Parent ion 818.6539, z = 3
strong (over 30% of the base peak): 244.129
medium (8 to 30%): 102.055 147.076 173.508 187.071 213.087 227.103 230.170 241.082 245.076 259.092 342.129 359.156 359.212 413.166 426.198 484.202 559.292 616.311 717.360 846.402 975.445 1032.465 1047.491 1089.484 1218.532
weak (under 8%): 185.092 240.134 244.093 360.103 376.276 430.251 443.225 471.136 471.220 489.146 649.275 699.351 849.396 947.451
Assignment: [+229.1629]-EAEGTEEGGEEEDDEEMDPQ (secure, 99%)
PTMs: a TMT 6/10/11-plex tag on the N-terminus | Elemental formula: C93[13C]4H145N22[15N]O49S | Monoisotopic mass: 2452.9387 Da | Intensity explained: 81% | Bonds covered: 13 of 19 | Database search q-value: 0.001 | Protein's organism: Homo sapiens | Order not shown by the fragments: E11-M17
Marked peaks: imm(E) (102.055); y1 (147.076); int DP-CO (185.092); int EG (187.071); int DP (213.087); y2-NH3 (227.103); whole tag (230.170); int EE-H2O (241.082); int EGG (244.093); y2 (244.129); int ED (245.076); int EE (259.092); y3-NH3 (342.129); y3 (359.156); b1 (359.212); int EDD (360.103); b2 (430.251); int EEDD (489.146); b3 (559.292); b4 (616.311); b5-H2O (699.351); b5 (717.360); b6 (846.402); a7 (947.451); b7 (975.445); b8 (1032.465); b9 (1089.484); b10 (1218.532)

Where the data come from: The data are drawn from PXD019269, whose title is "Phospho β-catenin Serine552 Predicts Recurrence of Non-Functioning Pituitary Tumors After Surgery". Organism(s): Homo sapiens. Sample details: material: pituitary tumour tissue; clinical group: non-functioning pituitary tumour; extract: TiO2 phosphopeptide enrichment; tmt channels: non-invasive/non-recurrent (126), invasive (127, 129), recurrent (130); fraction: bRPLC fraction 2. Proteolytic enzyme: trypsin. Spectra from LTQ Orbitrap, fragmentation method HCD.